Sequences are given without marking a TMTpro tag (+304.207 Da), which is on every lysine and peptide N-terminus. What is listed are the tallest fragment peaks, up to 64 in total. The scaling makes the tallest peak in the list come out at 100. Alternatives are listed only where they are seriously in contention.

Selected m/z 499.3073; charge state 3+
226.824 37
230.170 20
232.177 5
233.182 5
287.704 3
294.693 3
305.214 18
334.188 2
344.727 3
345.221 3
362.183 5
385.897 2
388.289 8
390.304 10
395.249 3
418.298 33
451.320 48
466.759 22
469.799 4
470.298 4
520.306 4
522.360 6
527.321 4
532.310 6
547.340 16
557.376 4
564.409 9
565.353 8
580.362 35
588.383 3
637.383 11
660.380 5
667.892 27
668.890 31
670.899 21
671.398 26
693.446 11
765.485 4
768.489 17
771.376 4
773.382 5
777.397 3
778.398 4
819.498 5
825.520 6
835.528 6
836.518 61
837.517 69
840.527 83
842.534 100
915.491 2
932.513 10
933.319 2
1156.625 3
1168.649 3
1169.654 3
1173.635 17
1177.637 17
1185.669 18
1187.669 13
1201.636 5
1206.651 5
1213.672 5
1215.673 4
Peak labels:
451.320 y1
564.409 y2
418.298 b1
287.704 b2^2+
344.727 b3^2+
932.513 b5
466.759 b5^2+
557.376 b2-17
915.491 b5-17
390.304 a1
305.214 tag ion
Peptide: LRNEDIK
ID confidence: strong
Modifications: only the fixed ones
Formula: C53[13C]14H116N14[15N]4O19
Monoisotopic mass: 1494.9015 Da
Precursor mass error: -1.0 ppm
Cleavages seen: 5 of 6
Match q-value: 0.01

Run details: Peptides were produced with trypsin as the protease. Which instrument? Orbitrap Fusion Lumos.